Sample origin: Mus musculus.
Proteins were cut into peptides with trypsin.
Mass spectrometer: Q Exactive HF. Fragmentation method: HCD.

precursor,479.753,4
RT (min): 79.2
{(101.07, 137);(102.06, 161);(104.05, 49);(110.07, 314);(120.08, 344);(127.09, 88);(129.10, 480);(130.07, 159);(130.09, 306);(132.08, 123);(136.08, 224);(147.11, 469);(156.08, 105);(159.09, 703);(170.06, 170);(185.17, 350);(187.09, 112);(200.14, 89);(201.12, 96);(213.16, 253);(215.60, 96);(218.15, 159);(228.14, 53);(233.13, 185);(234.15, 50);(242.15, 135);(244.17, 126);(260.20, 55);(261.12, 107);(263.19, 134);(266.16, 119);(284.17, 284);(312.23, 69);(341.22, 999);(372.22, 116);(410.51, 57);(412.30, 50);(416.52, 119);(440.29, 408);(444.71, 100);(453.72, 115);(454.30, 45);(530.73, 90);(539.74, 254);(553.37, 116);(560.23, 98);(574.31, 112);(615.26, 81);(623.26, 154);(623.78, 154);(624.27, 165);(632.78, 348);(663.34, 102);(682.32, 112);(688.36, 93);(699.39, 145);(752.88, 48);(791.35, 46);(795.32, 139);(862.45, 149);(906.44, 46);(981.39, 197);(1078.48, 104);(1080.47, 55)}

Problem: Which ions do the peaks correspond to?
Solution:
101.07,immonium Q
104.05,immonium M
110.07,immonium H
129.10,y1-H2O
130.09,y1-NH3
136.08,immonium Y
147.11,y1
159.09,immonium W
185.17,a2
200.14,internal QV-CO
213.16,b2
228.14,internal QV
242.15,internal LQ
266.16,y2-H2O
284.17,y2
312.23,internal VIV
341.22,b3
412.30,a4
440.29,b4
444.71,y7-H2O²⁺
453.72,y7²⁺
454.30,internal LQVI
530.73,y9-H2O²⁺
539.74,y9²⁺
553.37,b5
623.78,y10-H2O²⁺
624.27,y10-NH3²⁺
632.78,y10²⁺
682.32,y11²⁺
906.44,y7
1078.48,y9

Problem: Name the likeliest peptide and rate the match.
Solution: VLQVIVWGDYGRMDHK (99%)

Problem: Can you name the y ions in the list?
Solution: y1, y2, y7, y9, y10 and y11.

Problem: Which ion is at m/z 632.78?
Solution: Ion: y10²⁺. m/z: 632.78. Corresponds to the last 10 residues (WGDYGRMDHK), charge 2+.